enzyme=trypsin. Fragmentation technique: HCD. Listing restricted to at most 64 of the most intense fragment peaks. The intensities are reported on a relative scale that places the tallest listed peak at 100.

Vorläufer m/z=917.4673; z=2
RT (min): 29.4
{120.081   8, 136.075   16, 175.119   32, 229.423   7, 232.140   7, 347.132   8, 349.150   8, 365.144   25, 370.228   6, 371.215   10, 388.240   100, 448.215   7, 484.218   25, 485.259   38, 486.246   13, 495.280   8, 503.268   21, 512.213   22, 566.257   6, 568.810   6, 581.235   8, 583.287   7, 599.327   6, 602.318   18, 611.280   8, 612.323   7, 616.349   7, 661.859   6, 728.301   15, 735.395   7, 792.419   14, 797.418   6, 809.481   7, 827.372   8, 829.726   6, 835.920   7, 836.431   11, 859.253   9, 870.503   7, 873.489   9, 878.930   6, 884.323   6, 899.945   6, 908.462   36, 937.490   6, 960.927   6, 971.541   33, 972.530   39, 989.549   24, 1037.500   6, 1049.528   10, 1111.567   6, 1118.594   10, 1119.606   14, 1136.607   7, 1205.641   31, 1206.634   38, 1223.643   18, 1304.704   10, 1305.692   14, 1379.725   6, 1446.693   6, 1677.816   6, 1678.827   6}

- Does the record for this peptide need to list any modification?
  Yes. Modification list: deamidation on N12.

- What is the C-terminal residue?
  R (arginine).

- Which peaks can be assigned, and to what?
  120.081 -> imm F, 136.075 -> imm Y, 175.119 -> y(1), 347.132 -> b(3)-H2O, 349.150 -> internal SNF, 365.144 -> b(3), 370.228 -> y(3)-H2O, 371.215 -> y(3)-NH3, 388.240 -> y(3), 448.215 -> internal SNFV, 484.218 -> a(4), 485.259 -> y(4)-H2O, 486.246 -> y(4)-NH3, 495.280 -> y(8)++, 503.268 -> y(4), 512.213 -> b(4), 568.810 -> y(9)++, 583.287 -> a(5), 599.327 -> y(5)-NH3, 602.318 -> internal PLYLN(+0.98), 611.280 -> b(5), 612.323 -> y(10)++, 616.349 -> y(5), 661.859 -> y(11)++, 735.395 -> y(12)++, 792.419 -> y(13)++, 827.372 -> b(7)-H2O, 835.920 -> y(14)++, 908.462 -> precursor-H2O++, 972.530 -> y(8)-NH3, 989.549 -> y(8), 1037.500 -> b(9)-H2O, 1119.606 -> y(9)-NH3, 1136.607 -> y(9), 1205.641 -> y(10)-H2O, 1206.634 -> y(10)-NH3, 1223.643 -> y(10), 1304.704 -> y(11)-H2O, 1305.692 -> y(11)-NH3, 1446.693 -> b(12)

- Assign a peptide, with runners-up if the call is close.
  1. YSNFVSFPLYLN(+0.98)GRR | 0.99

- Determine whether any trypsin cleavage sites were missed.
  The peptide has 1, after R14.

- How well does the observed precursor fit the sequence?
  The calculated m/z equals 917.4678; accordingly, the error equals -0.5 ppm.

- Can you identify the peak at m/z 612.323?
  m/z 612.323 is identified as y(10)++, representing the last 10 residues (SFPLYLNGRR), charge 2+.

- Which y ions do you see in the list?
  y1, y3, y4, y5, y8, y9, y10, y11, y12, y13 and y14.